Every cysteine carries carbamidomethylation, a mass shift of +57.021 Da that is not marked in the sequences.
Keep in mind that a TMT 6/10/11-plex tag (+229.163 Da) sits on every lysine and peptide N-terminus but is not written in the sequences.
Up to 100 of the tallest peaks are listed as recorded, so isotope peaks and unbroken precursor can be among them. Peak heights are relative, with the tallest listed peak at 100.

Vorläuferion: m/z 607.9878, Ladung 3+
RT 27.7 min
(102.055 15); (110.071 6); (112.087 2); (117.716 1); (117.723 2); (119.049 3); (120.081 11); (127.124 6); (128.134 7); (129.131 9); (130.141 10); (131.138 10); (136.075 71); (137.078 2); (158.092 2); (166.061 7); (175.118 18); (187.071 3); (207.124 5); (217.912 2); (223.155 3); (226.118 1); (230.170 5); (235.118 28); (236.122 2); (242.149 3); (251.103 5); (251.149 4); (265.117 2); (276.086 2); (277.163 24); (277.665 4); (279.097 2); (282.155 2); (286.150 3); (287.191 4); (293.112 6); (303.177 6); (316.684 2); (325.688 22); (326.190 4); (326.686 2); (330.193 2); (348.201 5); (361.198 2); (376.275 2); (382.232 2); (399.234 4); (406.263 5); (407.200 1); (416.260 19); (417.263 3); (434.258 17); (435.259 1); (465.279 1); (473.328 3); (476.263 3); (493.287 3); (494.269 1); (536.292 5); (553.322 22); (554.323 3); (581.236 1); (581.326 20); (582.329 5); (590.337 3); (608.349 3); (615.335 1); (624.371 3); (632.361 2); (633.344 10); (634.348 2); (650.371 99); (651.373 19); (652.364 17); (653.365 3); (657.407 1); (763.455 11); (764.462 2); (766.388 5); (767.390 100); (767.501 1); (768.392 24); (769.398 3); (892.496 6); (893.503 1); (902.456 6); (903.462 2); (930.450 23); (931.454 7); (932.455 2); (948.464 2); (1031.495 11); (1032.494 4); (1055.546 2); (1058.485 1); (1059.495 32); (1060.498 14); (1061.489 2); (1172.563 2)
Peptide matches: {"GFFADYEIPHLQR": 0.99}
Monoisotopic mass: 1820.9413 Da | Precursor mass error: +0.2 ppm | Cleavages seen: 12 of 12 | Source protein: ADP-ribosyl cyclase/cyclic ADP-ribose hydrolase (BST1, A0A8V0Y5N7) | Protein's organism: Gallus gallus | Neutral mass: 1820.942 Da | Residues whose order the peaks leave open: none
Explained peaks: 175.118 is y1 | 303.177 is y2 | 416.260 is y3 | 553.322 is y4 | 277.163 is y4++ | 650.371 is y5 | 325.688 is y5++ | 763.455 is y6 | 382.232 is y6++ | 892.496 is y7 | 287.191 is b1 | 434.258 is b2 | 581.326 is b3 | 652.364 is b4 | 767.390 is b5 | 930.450 is b6 | 1059.495 is b7 | 158.092 is y1-NH3 | 286.150 is y2-NH3 | 399.234 is y3-NH3 | 536.292 is y4-NH3 | 633.344 is y5-NH3 | 406.263 is a2 | 624.371 is a4 | 902.456 is a6 | 1031.495 is a7 | 187.071 is int AD | 207.124 is int PH-CO | 223.155 is int HL-CO | 235.118 is int PH | 242.149 is int LQ | 251.103 is int DY-CO | 251.149 is int HL | 265.117 is int YE-CO | 279.097 is int DY | 293.112 is int YE | 348.201 is int IPH | 476.263 is int PHLQ | 102.055 is immonium E | 110.071 is immonium H | 112.087 is immonium R-NH3 | 120.081 is immonium F | 136.075 is immonium Y | 230.170 is cleaved tag | 127.124 is tag reporter | 128.134 is tag reporter | 129.131 is tag reporter | 130.141 is tag reporter | 131.138 is tag reporter | 137.078 is immonium Y isotope | 236.122 is int PH isotope | 277.665 is y4++ isotope | 326.190 is y5++ isotope | 417.263 is y3 isotope | 435.259 is b2 isotope | 554.323 is y4 isotope | 582.329 is b3 isotope | 634.348 is y5-NH3 isotope | 651.373 is y5 isotope | 653.365 is b4 isotope | 764.462 is y6 isotope | 768.392 is b5 isotope | 769.398 is b5 2nd isotope | 893.503 is y7 isotope | 903.462 is a6 isotope | 931.454 is b6 isotope | 932.455 is b6 2nd isotope | 1032.494 is a7 isotope | 1060.498 is b7 isotope

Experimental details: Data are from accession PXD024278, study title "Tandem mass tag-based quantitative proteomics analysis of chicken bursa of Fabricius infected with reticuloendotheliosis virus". Species: Gallus gallus. The study examines how reticuloendotheliosis virus infection changes the proteome of the chicken bursa of Fabricius over time. Uninfected control chickens were compared with chickens 7, 14, 21 and 28 days after intraperitoneal infection, three chickens per group, using TMT labelling with all groups pooled in each multiplexed set. Sample conditions: strain: specific-pathogen-free chicken; material: bursa of Fabricius; fraction: 5. The digestion used trypsin. Mass spectrometer: Q Exactive Plus. Fragmentation method: HCD.